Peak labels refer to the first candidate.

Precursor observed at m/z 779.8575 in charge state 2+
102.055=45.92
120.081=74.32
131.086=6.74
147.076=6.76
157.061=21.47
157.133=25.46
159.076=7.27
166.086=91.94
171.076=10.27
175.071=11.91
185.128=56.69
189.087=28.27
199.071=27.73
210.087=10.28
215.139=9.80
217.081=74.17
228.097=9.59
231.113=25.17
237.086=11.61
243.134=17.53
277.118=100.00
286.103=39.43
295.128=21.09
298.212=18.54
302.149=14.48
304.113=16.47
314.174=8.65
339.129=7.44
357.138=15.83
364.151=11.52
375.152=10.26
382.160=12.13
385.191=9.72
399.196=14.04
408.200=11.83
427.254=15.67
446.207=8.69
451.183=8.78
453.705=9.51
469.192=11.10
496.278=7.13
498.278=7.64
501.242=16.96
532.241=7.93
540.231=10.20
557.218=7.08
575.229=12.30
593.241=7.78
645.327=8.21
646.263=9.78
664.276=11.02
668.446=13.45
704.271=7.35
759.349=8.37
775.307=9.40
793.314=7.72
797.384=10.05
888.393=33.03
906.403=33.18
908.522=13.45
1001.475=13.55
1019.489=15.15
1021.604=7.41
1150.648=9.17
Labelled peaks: immonium E at 102.055, immonium F at 120.081, internal-SS-CO at 147.076, internal-SS-H2O at 157.061, a2 at 157.133, internal-AS at 159.076, y1 at 166.086, internal-SS at 175.071, b2 at 185.128, internal-ES-CO at 189.087, internal-ES-H2O at 199.071, internal-TL at 215.139, internal-ES at 217.081, internal-LE at 243.134, y2-H2O at 277.118, internal-SSE-H2O at 286.103, y2 at 295.128, b3 at 298.212, internal-SSE at 304.113, y3-H2O at 364.151, internal-ASSE at 375.152, y3 at 382.160, b4 at 427.254, internal-C(cam)TLA at 446.207, y4-H2O at 451.183, y4 at 469.192, b5-H2O at 496.278, y5 at 540.231, b6 at 645.327, b8-H2O at 888.393, b8 at 906.403, b9-H2O at 1001.475, b9 at 1019.489
Call: LALESMC(cam)TLASSEF
Assignment confidence: firm
Mods: carbamidomethylation on C7
Molecular formula: C66H107N15O24S2
Precursor mass error: -3.2 ppm
Explained intensity: 73%
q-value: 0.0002
Measured neutral mass: 1557.700 Da

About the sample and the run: The analysed material came from Homo sapiens. Conditions of this sample: material: prefrontal cortex, sarkosyl-insoluble filament extract; clinical group: FTLD-TDP type C; extract: sarkosyl-insoluble, chymotrypsin digest; fraction: 4. The peptides result from digestion with chymotrypsin. Fragmentation was carried out by HCD, with Q Exactive Plus as the instrument.